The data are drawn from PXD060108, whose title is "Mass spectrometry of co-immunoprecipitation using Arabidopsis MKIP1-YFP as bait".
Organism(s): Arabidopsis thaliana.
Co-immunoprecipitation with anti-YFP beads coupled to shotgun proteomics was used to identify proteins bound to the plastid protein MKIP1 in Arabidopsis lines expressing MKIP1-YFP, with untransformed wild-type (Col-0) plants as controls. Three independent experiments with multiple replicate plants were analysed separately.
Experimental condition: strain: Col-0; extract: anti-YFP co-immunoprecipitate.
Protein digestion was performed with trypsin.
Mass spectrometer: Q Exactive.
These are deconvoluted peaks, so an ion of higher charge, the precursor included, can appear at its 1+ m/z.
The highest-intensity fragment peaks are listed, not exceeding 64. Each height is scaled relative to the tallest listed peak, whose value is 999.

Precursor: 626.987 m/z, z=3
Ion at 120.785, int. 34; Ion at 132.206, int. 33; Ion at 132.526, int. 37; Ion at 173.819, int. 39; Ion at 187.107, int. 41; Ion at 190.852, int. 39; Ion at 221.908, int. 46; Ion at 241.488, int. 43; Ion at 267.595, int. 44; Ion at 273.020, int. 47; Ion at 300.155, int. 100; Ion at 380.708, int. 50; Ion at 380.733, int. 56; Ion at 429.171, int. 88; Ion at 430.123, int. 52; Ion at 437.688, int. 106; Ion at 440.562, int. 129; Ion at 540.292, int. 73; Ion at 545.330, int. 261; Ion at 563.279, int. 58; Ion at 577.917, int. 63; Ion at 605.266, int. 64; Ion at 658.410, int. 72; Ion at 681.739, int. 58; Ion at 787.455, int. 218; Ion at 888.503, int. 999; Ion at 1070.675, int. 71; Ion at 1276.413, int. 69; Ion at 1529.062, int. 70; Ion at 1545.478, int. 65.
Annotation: y5+ at 545.330, y6+ +L at 658.410, y7+ +E at 787.455, y8+ +T at 888.503, b8-H2O++ at 437.688, int(SV) at 187.107, int(VEA) at 300.155
Best hit: QKDM(+15.99)ATNSVTELVEAVK (prob. 90%)
Modified residues: oxidation on M4 | Formula: C78H135N21O30S | Intensity explained: 57% | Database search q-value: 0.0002 | Stretches of unproven order: Q1-V9, V13-K17